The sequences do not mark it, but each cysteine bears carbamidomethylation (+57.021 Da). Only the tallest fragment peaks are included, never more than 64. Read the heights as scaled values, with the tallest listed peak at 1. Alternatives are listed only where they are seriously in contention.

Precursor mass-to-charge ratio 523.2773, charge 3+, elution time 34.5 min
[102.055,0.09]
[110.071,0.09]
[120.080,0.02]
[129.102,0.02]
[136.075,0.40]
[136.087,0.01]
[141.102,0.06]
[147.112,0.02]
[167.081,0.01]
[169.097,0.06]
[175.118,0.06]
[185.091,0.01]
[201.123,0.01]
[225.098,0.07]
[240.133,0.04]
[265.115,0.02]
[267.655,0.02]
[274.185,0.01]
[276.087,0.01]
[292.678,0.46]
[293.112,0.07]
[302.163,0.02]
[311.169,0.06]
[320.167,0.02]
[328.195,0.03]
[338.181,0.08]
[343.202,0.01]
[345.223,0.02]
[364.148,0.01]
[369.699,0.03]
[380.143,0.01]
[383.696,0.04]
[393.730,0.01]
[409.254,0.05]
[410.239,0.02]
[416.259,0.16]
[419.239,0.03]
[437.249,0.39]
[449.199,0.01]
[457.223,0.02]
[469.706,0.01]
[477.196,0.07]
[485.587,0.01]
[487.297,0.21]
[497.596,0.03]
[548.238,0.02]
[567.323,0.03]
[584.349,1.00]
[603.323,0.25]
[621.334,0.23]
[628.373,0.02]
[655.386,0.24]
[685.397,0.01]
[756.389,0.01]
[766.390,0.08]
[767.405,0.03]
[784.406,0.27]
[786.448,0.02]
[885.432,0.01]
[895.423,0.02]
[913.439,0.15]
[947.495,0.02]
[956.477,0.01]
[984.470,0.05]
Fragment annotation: 175.118 = y1 +R; 274.185 = y2 +V; 345.223 = y3 +A; 416.259 = y4 +A; 487.297 = y5 +A; 584.349 = y6 +P; 292.678 = y6++; 655.386 = y7 +A; 328.195 = y7++; 947.495 = y9 +YE; 225.098 = b2 +HS; 338.181 = b3 +L; 437.249 = b4 +V; 267.655 = b5++ +P; 621.334 = b6 +S; 311.169 = b6++; 913.439 = b8 +YE; 457.223 = b8++; 984.470 = b9 +A; 567.323 = y6-NH3; 767.405 = y8-NH3; 320.167 = b3-H2O; 419.239 = b4-H2O; 603.323 = b6-H2O; 302.163 = b6-H2O++; 766.390 = b7-H2O; 383.696 = b7-H2O++; 895.423 = b8-H2O; 409.254 = a4; 956.477 = a9; 141.102 = internal AP-CO; 167.081 = internal PS-H2O; 169.097 = internal AP; 185.091 = internal PS; 201.123 = internal SL; 240.133 = internal APA; 265.115 = internal YE-CO; 293.112 = internal YE; 364.148 = internal YEA; 380.143 = internal SYE; 410.239 = internal PAAAV; 477.196 = internal PSYE; 102.055 = E immonium; 110.071 = H immonium; 136.075 = Y immonium
Peptide: HSLVPSYEAPAAAVR
Estimated confidence: 0.99
Alternative assignments: nothing close
Mods: none | Chemical formula: C70H110N20O21 | Calculated mass: 1566.8154 Da | Error: -3.4 ppm | Measured neutral mass: 1566.810 Da | Residues the ladder does not order: H1-S2, Y7-E8

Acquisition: Conditions of this sample: run type: standard. Peptide fragmentation: HCD. Sample: chemically synthesised peptides.